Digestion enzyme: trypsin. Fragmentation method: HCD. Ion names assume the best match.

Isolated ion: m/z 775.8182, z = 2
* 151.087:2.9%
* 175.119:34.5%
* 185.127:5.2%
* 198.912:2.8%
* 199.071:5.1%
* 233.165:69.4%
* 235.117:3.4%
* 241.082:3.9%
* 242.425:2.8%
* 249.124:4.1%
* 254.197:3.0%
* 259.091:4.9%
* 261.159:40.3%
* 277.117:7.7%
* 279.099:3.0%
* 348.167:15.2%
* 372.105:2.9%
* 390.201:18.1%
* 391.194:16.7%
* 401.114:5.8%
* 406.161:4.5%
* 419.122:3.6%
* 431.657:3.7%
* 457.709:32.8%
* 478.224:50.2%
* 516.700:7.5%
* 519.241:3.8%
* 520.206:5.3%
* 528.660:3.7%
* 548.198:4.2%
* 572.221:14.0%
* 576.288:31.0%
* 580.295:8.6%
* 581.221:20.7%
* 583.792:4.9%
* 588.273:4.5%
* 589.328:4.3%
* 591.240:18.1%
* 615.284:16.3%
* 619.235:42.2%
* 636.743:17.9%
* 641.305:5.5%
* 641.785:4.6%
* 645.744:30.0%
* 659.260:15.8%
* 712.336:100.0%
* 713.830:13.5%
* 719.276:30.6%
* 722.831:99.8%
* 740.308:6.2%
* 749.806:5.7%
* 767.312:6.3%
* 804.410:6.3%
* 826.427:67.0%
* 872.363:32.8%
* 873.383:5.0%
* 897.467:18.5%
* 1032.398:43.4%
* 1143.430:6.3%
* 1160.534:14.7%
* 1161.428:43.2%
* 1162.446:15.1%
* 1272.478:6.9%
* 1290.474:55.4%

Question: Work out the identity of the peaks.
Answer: 175.119 [y1] | 391.194 [y3] | 478.224 [y4] | 615.284 [y5] | 712.336 [y6] | 872.363 [y7] | 1032.398 [y8] | 516.700 [y8++] | 1161.428 [y9] | 581.221 [y9++] | 1290.474 [y10] | 645.744 [y10++] | 719.276 [y11++] | 261.159 [b2] | 390.201 [b3] | 519.241 [b4] | 1272.478 [y10-H2O] | 636.743 [y10-H2O++] | 1143.430 [b9-NH3] | 572.221 [b9-NH3++] | 233.165 [a2] | 767.312 [precursor-NH3++] | 235.117 [internal PH] | 241.082 [internal Q[Deamidated]E-H2O] | 249.124 [internal FQ[Deamidated]-CO] | 259.091 [internal Q[Deamidated]E] | 277.117 [internal FQ[Deamidated]] | 401.114 [internal Q[Deamidated]EC[Carbamidomethyl]-H2O] | 406.161 [internal FQ[Deamidated]E] | 419.122 [internal Q[Deamidated]EC[Carbamidomethyl]]

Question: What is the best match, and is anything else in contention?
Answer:
  LFQ[Deamidated]EC[Carbamidomethyl]C[Carbamidomethyl]PHSTDR (very high, 99%)

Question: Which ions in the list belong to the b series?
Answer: b2, b3 and b4.

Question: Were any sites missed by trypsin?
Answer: None present.